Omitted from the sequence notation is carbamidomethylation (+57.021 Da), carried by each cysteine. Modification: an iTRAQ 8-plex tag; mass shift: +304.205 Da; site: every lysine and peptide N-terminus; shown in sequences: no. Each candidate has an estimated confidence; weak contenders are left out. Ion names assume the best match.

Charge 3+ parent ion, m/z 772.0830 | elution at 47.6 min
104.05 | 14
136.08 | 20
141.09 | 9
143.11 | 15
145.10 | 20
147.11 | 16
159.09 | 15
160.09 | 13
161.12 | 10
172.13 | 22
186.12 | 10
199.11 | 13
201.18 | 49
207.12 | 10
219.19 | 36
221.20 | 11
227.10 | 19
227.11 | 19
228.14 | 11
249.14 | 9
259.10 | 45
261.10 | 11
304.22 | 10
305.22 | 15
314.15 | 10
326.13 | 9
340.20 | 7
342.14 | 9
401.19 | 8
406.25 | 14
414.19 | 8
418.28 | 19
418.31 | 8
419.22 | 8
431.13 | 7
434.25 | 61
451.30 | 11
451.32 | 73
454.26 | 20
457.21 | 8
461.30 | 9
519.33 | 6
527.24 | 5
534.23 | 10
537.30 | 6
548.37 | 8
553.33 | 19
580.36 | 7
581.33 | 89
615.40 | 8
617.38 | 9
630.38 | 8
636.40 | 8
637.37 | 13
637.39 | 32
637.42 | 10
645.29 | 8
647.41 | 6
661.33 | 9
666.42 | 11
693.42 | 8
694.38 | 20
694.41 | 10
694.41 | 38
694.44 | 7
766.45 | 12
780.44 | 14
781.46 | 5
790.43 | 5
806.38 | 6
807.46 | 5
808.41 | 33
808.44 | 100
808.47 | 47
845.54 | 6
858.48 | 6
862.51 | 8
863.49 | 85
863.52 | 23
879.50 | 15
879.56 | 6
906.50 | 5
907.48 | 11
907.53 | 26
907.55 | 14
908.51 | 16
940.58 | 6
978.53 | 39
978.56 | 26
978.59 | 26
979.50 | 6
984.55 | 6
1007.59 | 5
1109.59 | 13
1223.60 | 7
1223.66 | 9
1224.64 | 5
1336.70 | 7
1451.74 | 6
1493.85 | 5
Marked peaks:
mz,ion
104.05,imm M
159.09,imm W
228.14,IN internal
305.22,whole tag
406.25,a(1)
434.25,b(1)
451.32,y(1)
537.30,y(6)-H2O++
553.33,a(2)
581.33,b(2)
637.39,y(2)
666.42,a(3)
694.41,b(3)
766.45,y(3)
790.43,b(4)-H2O
808.44,b(4)
863.49,y(4)
907.53,b(5)
978.53,y(5)
978.56,b(6)
1109.59,b(7)
1223.66,b(8)
1336.70,b(9)
1451.74,b(10)
Suggested sequence: EFINVAMNIDPEWK
Estimated confidence: very high
Other contenders: none
PTMs: only the fixed ones
Theoretical neutral mass: 2313.2289 Da
Backbone bonds with an ion: 13 of 13
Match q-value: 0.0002
Residues the ladder does not order: none

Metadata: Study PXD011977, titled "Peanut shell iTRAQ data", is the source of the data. In terms of species, the sample is from Arachis hypogaea. Recorded for this sample: run type: fraction series; material: shell; extract: high-pH reversed-phase peptide fraction; itraq channels: mixed treatment conditions. The proteins underwent trypsin digestion. MS/MS acquired on TripleTOF 5600.